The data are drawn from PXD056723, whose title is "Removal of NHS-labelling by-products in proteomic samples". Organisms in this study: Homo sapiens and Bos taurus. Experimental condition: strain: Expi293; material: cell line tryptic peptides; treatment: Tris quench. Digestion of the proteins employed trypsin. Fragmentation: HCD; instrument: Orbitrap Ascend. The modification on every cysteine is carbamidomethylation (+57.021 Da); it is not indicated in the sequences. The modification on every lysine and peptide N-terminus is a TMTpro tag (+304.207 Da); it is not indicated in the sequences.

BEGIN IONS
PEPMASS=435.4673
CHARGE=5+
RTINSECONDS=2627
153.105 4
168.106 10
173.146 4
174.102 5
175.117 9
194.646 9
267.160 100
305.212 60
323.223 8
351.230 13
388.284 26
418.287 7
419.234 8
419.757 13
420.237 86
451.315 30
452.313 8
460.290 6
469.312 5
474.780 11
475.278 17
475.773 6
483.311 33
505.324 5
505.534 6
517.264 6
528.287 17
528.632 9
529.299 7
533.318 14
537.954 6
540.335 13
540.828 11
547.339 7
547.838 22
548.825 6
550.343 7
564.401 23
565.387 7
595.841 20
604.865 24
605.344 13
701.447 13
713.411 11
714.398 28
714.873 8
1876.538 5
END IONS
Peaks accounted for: cleaved tag 305.21, y3^2+ 351.23, y4^2+ 419.76, b1 420.24, y1 451.32, y5-NH3^2+ 475.28, b3^2+ 483.31, a2 505.32, b2 533.32, y6^2+ 540.34, b4^2+ 547.84, y2 564.40, y7-H2O^2+ 595.84, y7^2+ 604.87, y3 701.45
Assignment: DLKEIQHHLK (confidence 99%)
PTMs: only the fixed ones
Precursor error: -9.2 ppm
Share of listed intensity explained: 50%
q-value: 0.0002
Neutral mass: 2172.300 Da
Residues the ladder does not order: I5-Q6